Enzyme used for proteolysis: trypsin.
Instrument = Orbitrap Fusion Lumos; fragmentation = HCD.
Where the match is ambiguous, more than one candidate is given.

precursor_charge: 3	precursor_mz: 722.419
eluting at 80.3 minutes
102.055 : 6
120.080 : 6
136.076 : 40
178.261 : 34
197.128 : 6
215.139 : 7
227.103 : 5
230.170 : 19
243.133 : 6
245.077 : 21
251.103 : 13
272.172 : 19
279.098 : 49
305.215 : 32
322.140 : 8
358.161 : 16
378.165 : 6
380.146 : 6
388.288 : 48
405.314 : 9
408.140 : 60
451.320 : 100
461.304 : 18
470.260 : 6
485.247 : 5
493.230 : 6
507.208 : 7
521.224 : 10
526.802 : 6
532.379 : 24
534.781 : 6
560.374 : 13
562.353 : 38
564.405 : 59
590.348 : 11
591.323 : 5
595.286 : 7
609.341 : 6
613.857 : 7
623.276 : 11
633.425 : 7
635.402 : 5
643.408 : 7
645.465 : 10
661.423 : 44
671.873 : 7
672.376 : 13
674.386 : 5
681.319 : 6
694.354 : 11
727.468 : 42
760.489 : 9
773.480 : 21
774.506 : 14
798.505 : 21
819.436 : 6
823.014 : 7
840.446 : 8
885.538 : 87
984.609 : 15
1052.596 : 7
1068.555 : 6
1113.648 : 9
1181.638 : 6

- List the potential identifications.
    YDEIVK[TMTpro]EVSAYIK[TMTpro]: 0.99

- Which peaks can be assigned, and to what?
  102.055  Imm-E
136.076  Imm-Y
215.139  int(EI-CO)
243.133  int(EI)
245.077  int(DE)
251.103  a2
279.098  b2
305.215  cleaved tag
322.140  int(SAY)
358.161  int(DEI)
380.146  a3
408.140  b3
451.320  y1
493.230  a4
521.224  b4
526.802  b6 2+
532.379  int(VK[TMTpro])
562.353  int(K[TMTpro]E)
564.405  y2
591.323  b7 2+
643.408  int(VK[TMTpro]E-H2O)
645.465  int(IVK[TMTpro])
661.423  int(VK[TMTpro]E)
727.468  y3
760.489  int(VK[TMTpro]EV)
773.480  y8 2+
774.506  int(EIVK[TMTpro])
798.505  y4
823.014  y9 2+
885.538  y5
984.609  y6
1052.596  b6
1113.648  y7
1181.638  b7

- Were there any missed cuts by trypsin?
  The missed-cleavage count is 1, with no cut after K6.

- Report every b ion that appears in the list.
  b2, b3, b4, b6 and b7.